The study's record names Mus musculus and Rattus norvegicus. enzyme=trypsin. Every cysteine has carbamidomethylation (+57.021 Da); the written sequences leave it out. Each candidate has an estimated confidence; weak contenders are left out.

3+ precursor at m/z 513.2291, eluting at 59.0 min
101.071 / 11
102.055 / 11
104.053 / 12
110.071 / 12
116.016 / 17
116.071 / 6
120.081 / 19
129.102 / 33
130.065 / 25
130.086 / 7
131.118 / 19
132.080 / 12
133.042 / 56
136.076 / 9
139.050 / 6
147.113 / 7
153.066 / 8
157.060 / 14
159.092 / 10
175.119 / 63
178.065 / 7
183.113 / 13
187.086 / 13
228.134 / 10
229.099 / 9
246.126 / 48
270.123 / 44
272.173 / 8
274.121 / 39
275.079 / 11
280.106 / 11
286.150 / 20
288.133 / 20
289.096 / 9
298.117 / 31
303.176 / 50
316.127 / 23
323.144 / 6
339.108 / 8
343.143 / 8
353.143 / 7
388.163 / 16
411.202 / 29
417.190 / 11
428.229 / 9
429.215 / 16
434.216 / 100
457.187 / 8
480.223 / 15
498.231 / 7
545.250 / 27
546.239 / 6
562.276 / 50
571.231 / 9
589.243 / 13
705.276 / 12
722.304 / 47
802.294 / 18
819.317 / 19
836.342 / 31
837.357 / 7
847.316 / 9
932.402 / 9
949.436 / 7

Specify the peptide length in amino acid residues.
Residues: 11.

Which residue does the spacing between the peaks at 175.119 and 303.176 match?
The peaks are 128.057 apart, matching glutamine (Q) with residue mass 128.059.

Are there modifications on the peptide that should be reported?
No, none to report.

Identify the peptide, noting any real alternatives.
EWLCLNCQMQR
Confidence in the match: confident

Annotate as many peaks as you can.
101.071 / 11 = imm. Q
102.055 / 11 = a1
104.053 / 12 = imm. M
110.071 / 12 = unassigned
116.016 / 17 = unassigned
116.071 / 6 = unassigned
120.081 / 19 = unassigned
129.102 / 33 = unassigned
130.065 / 25 = unassigned
130.086 / 7 = unassigned
131.118 / 19 = unassigned
132.080 / 12 = unassigned
133.042 / 56 = imm. C(cam)
136.076 / 9 = unassigned
139.050 / 6 = unassigned
147.113 / 7 = unassigned
153.066 / 8 = unassigned
157.060 / 14 = unassigned
159.092 / 10 = imm. W
175.119 / 63 = y1
178.065 / 7 = unassigned
183.113 / 13 = unassigned
187.086 / 13 = unassigned
228.134 / 10 = int. LN
229.099 / 9 = unassigned
246.126 / 48 = int. LC-CO
270.123 / 44 = unassigned
272.173 / 8 = unassigned
274.121 / 39 = int. LC
275.079 / 11 = int. NC
280.106 / 11 = unassigned
286.150 / 20 = y2-NH3
288.133 / 20 = a2
289.096 / 9 = int. CQ
298.117 / 31 = b2-H2O
303.176 / 50 = y2
316.127 / 23 = b2
323.144 / 6 = unassigned
339.108 / 8 = unassigned
343.143 / 8 = unassigned
353.143 / 7 = y5-NH3++
388.163 / 16 = int. CLN
411.202 / 29 = b3-H2O
417.190 / 11 = y3-NH3
428.229 / 9 = unassigned
429.215 / 16 = b3
434.216 / 100 = y3
457.187 / 8 = unassigned
480.223 / 15 = unassigned
498.231 / 7 = unassigned
545.250 / 27 = y4-NH3
546.239 / 6 = unassigned
562.276 / 50 = y4
571.231 / 9 = b4-H2O
589.243 / 13 = b4
705.276 / 12 = y5-NH3
722.304 / 47 = y5
802.294 / 18 = unassigned
819.317 / 19 = y6-NH3
836.342 / 31 = y6
837.357 / 7 = y6 13C
847.316 / 9 = unassigned
932.402 / 9 = y7-NH3
949.436 / 7 = y7

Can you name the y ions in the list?
y1, y2, y3, y4, y5, y6 and y7.